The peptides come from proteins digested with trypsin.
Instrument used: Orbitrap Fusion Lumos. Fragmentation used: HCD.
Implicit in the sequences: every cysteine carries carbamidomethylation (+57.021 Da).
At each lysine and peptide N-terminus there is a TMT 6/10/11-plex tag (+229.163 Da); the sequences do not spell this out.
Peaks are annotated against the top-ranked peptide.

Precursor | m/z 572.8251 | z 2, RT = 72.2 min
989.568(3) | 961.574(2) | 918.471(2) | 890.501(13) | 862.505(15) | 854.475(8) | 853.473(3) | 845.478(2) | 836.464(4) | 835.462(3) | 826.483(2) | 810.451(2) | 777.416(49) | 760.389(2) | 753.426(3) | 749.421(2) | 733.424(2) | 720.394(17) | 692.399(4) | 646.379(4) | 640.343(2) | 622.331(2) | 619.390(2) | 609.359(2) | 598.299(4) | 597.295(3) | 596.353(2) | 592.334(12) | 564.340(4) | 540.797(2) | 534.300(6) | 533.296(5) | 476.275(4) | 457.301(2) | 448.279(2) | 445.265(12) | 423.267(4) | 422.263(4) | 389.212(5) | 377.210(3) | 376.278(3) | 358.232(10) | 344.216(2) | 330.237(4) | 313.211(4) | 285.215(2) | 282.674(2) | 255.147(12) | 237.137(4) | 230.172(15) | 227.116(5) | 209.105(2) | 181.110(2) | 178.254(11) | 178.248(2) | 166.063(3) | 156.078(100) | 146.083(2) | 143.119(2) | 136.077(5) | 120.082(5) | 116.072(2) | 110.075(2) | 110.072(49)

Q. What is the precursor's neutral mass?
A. That works out to 1143.636 Da: (m/z − 1.00728) × 2.

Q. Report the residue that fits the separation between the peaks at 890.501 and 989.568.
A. The interval measures 99.067 and matches valine (V), residue mass 99.068.

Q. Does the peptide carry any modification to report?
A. Nope.

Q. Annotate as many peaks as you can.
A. y1 at 156.078 | b5 at 777.416 | imm(H) at 110.072 | b4 at 720.394 | whole tag at 230.172 | a6 at 862.505 | b6 at 890.501 | b3 at 592.334 | b2 at 445.265 | y2 at 255.147 | b1 at 358.232 | imm(F) at 120.082 | a4 at 692.399 | a1 at 330.237 | a3 at 564.340 | y2-H2O at 237.137 | b7 at 989.568 | a5 at 749.421 | a7 at 961.574 | b5-NH3 at 760.389

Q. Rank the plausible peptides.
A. {"QSFQGIVH": 0.99}

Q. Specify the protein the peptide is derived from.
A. Endonuclease MutS2 (mutS2, B8G0M9), residues 206 to 213.